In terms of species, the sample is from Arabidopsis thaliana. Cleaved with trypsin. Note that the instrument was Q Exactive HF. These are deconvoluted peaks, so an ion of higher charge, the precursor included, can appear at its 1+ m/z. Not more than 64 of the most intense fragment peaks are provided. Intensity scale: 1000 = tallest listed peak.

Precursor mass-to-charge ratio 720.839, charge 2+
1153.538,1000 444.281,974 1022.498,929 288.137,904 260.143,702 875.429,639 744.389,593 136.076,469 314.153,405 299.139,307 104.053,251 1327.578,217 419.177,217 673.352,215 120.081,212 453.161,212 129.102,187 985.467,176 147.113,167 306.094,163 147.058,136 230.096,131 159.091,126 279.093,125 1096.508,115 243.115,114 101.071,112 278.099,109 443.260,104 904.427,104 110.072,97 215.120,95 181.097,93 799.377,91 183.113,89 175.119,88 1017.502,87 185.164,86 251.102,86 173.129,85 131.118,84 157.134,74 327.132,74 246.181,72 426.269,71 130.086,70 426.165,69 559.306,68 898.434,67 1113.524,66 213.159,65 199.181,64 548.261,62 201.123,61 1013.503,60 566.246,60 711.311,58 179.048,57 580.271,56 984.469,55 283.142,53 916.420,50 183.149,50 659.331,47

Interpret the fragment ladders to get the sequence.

Precursor m/z 720.839 at 2+ works out to 1439.663 Da neutral mass.

y series, C-terminal residue first, counted from water plus a proton (19.018):
y1 147.113: +128.095 = K
y2 246.181: +99.068 = V
y4 444.281: +198.100 = a gap (could be P + T, in either order)
y5 559.306: +115.025 = D
y6 673.352: +114.046 = N
y7 744.389: +71.037 = A
y8 875.429: +131.040 = M
y9 1022.498: +147.069 = F
y10 1153.538: +131.040 = M
y(n) 1327.578: +174.040 = a gap that this step does not resolve
Last y ion to whole peptide (MH+): 113.09 = L/I

b series read N-terminus first; origin at a proton (1.007):
b2 288.137: +287.130 = a gap (could be M + R, or T + W, in either order)
b3 419.177: +131.040 = M
b4 566.246: +147.069 = F

What the steps support is L{174.040}MFMAND{198.100}VK; they leave the rest open. L = Leu or Ile.

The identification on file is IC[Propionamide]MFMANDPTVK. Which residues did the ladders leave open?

- C[Propionamide]: calculated 174.046, observed 174.040
- PT: calculated 198.100, observed 198.100
The whole peptide comes to 1439.661 Da, against 1439.663 measured.

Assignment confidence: 90%
Fragment annotation: 1153.538 [y10], 444.281 [y4], 1022.498 [y9], 288.137 [b2], 260.143 [a2], 875.429 [y8], 744.389 [y7], 104.053 [imm(M)], 1327.578 [y11], 419.177 [b3], 673.352 [y6], 120.081 [imm(F)], 453.161 [internal-C[Propionamide]MF], 129.102 [y1-H2O], 147.113 [y1], 306.094 [internal-C[Propionamide]M], 278.099 [internal-C[Propionamide]M-CO], 183.113 [internal-TV-H2O], 173.129 [internal-TV-CO], 327.132 [internal-NDP], 246.181 [y2], 426.269 [y4-H2O], 130.086 [y1-NH3], 559.306 [y5], 201.123 [internal-TV], 566.246 [b4]